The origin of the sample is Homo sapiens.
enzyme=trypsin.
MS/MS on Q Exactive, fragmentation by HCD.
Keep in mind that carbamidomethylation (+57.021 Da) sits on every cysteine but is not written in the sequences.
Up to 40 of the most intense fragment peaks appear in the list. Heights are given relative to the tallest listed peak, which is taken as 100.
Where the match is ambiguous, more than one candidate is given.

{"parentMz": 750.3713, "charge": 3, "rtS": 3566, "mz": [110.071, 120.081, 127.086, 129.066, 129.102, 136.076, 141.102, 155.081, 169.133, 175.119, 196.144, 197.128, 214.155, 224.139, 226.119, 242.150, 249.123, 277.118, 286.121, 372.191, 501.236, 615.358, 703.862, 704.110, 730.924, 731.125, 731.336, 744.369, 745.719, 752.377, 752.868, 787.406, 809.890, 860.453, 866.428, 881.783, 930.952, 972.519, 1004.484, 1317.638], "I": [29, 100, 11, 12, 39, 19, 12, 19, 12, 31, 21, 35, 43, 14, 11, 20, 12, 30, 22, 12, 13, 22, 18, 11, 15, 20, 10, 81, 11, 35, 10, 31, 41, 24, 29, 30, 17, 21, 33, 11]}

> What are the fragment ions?
y1 (175.119), y5 (615.358), y7 (787.406), y9 (972.519), y12 (1317.638), y14(2+) (752.377), y15(2+) (809.890), y16(2+) (866.428), y17(2+) (930.952), y18(2+) (1004.484), b2 (242.150), b2-18 (224.139), b3-17 (372.191), b4-17 (501.236), a2 (214.155), precursor-18(3+) (744.369), internal FE-28 (249.123), internal FE (277.118), imm(F) (120.081)

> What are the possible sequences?
QLFEIDSVDTEGKGDIQQAR
Chance of being right: 0.99

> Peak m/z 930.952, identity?
m/z 930.952 represents y17(2+), namely the last 17 residues (EIDSVDTEGKGDIQQAR), charge 2+.

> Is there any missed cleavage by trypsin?
1 (after K13).